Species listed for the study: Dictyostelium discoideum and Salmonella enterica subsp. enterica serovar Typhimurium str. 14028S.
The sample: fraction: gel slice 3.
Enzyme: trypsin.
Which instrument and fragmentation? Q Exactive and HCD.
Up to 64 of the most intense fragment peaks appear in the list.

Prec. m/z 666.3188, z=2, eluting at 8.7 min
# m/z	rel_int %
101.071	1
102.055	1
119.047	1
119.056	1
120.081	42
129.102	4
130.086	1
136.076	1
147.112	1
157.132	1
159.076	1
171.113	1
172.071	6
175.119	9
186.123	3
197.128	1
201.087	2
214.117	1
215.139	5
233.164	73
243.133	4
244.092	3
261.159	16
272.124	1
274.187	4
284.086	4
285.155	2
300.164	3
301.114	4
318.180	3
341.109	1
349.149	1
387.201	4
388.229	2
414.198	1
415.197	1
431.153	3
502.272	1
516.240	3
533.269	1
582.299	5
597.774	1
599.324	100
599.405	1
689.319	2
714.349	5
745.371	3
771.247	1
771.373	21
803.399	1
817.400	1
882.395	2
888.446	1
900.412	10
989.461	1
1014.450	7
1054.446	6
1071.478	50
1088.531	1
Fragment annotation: E immonium 102.055, F immonium 120.081, IG internal 171.113, GN internal 172.071, y1 175.119, NV-CO internal 186.123, NV internal 214.117, a2 233.164, NE internal 244.092, b2 261.159, y2 274.187, IGN internal 285.155, GNE internal 301.114, b3 318.180, y3 388.229, IGNE internal 414.198, b4-NH3 415.197, y4 502.272, y5-NH3 582.299, y5 599.324, y6 714.349, y7 771.373, y8-H2O 882.395, y8 900.412, y9 1014.450, y10-NH3 1054.446, y10 1071.478
Sequences that fit:
  FIGNEGDPNNVR: 0.99
Molecular formula: C56H86N18O20 | Share of listed intensity explained: 86% | Backbone bonds with an ion: 10 of 11 | From protein: Lysosome membrane protein 2-B (lmpB, Q9BKJ9) | Position in protein: 57-68 | Taxon: Dictyostelium discoideum | Observed mass: 1330.623 Da | Order taken from the database: F1-I2